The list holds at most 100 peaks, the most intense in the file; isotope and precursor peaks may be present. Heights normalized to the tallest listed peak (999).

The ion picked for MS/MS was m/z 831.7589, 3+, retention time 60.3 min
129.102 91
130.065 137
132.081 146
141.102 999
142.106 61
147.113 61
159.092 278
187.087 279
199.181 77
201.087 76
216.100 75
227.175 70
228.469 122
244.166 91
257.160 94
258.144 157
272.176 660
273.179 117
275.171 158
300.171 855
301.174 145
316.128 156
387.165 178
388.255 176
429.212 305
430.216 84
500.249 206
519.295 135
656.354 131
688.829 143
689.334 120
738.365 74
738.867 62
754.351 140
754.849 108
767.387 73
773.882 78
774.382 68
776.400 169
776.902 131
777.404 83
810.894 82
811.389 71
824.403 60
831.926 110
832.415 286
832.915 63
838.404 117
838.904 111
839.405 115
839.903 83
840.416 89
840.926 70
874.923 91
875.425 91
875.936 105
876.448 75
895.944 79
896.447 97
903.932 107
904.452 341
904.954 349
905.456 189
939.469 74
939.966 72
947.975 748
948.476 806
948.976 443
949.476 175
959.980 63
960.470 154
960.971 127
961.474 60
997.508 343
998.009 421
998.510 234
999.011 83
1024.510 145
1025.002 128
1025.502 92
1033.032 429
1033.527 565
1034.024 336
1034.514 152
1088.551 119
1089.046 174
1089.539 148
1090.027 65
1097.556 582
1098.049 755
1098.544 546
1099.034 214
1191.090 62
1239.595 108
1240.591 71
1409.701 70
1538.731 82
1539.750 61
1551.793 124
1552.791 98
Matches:
1) LWEAVSGAQPVGREEVEHMIQK, 0.99
Formula: C109H173N31O34S
Monoisotopic mass: 2492.2482 Da
Mass error: +2.7 ppm
Explained intensity: 68%
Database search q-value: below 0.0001
From protein: Zinc finger protein 346 (ZNF346, Q9UL40)
Position in protein: 44-65
Order not shown by the fragments: L1-W2, G7-Q9, P10-E17
Peak annotations:
  147.113 y1
  275.171 y2
  388.255 y3
  519.295 y4
  656.354 y5
  1551.793 y13
  776.400 y13 2+
  904.452 y16 2+
  947.975 y17 2+
  997.508 y18 2+
  1033.032 y19 2+
  1097.556 y20 2+
  300.171 b2
  429.212 b3
  500.249 b4
  129.102 y1-H2O
  257.160 y2-H2O
  258.144 y2-NH3
  767.387 y6-H2O
  895.944 y16-NH3 2+
  939.469 y17-NH3 2+
  1024.510 y19-NH3 2+
  1088.551 y20-H2O 2+
  272.176 a2
  201.087 int EA
  316.128 int WE
  387.165 int WEA
  159.092 immonium W
  273.179 a2 13C
  301.174 b2 13C
  430.216 b3 13C
  776.902 y13 2+ 13C
  777.404 y13 2+ 13C2
  896.447 y16-NH3 2+ 13C
  904.954 y16 2+ 13C
  905.456 y16 2+ 13C2
  939.966 y17-NH3 2+ 13C
  948.476 y17 2+ 13C
  948.976 y17 2+ 13C2
  949.476 y17 2+ 13C3
  998.009 y18 2+ 13C
  998.510 y18 2+ 13C2
  999.011 y18 2+ 13C3
  1033.527 y19 2+ 13C
  1034.024 y19 2+ 13C2
  1089.046 y20-H2O 2+ 13C
  1089.539 y20-H2O 2+ 13C2
  1098.049 y20 2+ 13C
  1098.544 y20 2+ 13C2
  1552.791 y13 13C

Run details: The origin of the sample is Homo sapiens. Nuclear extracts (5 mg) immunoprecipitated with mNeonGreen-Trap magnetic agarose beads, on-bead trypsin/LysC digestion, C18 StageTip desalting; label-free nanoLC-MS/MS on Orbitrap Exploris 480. Experimental condition: strain: HEK-293T; material: nuclear extract; extract: mNeonGreen-Trap immunoprecipitation. Enzymatic digestion was performed using trypsin. The peptide ions were fragmented by HCD; the mass spectrometer was Orbitrap Exploris 480.